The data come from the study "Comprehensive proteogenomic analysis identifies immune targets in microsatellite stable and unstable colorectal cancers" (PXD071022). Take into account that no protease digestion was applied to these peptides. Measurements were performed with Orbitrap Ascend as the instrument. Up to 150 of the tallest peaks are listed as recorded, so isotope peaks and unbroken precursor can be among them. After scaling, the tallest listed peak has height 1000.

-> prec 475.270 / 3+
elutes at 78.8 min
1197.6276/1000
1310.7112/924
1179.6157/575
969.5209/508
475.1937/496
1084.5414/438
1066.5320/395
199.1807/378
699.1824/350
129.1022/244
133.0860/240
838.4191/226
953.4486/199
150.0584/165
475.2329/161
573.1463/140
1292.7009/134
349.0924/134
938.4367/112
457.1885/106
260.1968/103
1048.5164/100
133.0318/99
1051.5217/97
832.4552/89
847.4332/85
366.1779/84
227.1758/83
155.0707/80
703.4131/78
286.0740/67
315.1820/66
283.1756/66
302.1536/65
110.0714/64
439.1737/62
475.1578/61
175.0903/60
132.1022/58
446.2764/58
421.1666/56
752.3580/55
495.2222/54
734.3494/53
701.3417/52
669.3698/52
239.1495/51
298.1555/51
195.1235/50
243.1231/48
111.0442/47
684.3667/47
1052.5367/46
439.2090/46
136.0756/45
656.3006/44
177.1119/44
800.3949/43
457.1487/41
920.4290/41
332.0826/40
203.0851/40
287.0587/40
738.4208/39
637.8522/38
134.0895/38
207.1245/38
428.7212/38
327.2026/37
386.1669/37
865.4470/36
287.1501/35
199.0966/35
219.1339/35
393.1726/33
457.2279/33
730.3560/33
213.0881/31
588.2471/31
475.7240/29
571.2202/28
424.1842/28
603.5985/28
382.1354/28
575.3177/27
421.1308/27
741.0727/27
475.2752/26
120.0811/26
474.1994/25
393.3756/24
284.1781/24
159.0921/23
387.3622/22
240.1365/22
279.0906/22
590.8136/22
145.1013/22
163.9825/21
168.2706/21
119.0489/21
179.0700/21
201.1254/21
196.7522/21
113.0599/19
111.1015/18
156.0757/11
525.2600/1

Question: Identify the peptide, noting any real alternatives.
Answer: ILLDHEKEWKL (prob. 99%)

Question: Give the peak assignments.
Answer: y9 1197.6276, y10 1310.7112, y9-H2O 1179.6157, y7 969.5209, y8 1084.5414, y8-H2O 1066.5320, a2 199.1807, b10 1292.7009, y2 260.1968, y6 832.4552, internal LDH 366.1779, b2 227.1758, y5 703.4131, internal WK 315.1820, immonium H 110.0714, y1 132.1022, y3 446.2764, internal LDHE 495.2222, b10-H2O²⁺ 637.8522, internal DHE 382.1354, y4 575.3177, immonium W 159.0921

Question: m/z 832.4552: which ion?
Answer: m/z 832.4552: y6, the last 6 residues (EKEWKL), charge 1+.

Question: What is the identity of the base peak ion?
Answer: The annotation at m/z 1197.6276 is y9, which stands for the last 9 residues (LDHEKEWKL), charge 1+.

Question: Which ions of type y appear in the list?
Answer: y1, y2, y3, y4, y5, y6, y7, y8, y9 and y10.